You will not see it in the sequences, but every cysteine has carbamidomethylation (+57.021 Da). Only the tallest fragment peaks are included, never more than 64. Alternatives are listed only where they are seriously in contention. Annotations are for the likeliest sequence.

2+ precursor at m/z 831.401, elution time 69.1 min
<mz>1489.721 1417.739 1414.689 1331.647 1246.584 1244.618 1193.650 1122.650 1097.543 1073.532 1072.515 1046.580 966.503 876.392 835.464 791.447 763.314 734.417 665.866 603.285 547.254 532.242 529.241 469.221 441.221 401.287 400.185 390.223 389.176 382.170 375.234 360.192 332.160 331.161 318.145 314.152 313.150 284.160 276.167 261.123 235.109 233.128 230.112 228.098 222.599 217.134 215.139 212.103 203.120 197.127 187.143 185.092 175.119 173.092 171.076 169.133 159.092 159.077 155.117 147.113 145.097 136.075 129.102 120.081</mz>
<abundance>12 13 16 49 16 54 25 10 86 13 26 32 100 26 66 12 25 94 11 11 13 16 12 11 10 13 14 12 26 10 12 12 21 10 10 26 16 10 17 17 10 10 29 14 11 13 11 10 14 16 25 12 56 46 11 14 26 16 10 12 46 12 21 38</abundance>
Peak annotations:
  175.119 y1
  276.167 y2
  375.234 y3
  734.417 y6
  835.464 y7
  966.503 y8
  1097.543 y9
  1244.618 y10
  1331.647 y11
  1489.721 y13
  173.092 b2
  230.112 b3
  331.161 b4
  1414.689 y12-H2O
  212.103 b3-H2O
  313.150 b4-H2O
  400.185 b5-H2O
  547.254 b6-H2O
  145.097 a2
  159.077 int. GT
  233.128 int. PY-CO
  235.109 int. SF
  261.123 int. PY
  360.192 int. PYV
  120.081 immonium F
  136.075 immonium Y
First choice: TAGTSFMMTPYVVTR, 99%
Molecular formula: C73H116N18O22S2
Calculated monoisotopic mass: 1660.7953 Da
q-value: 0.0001
Neutral mass: 1660.787 Da
Stretches of unproven order: T1-A2, P10-V12

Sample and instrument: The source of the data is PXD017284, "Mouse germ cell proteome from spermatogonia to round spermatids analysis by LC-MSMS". Sample source (organism): Mus musculus. Proteins were subjected to digestion with trypsin. The peptide ions were fragmented by HCD; the mass spectrometer was Q Exactive HF.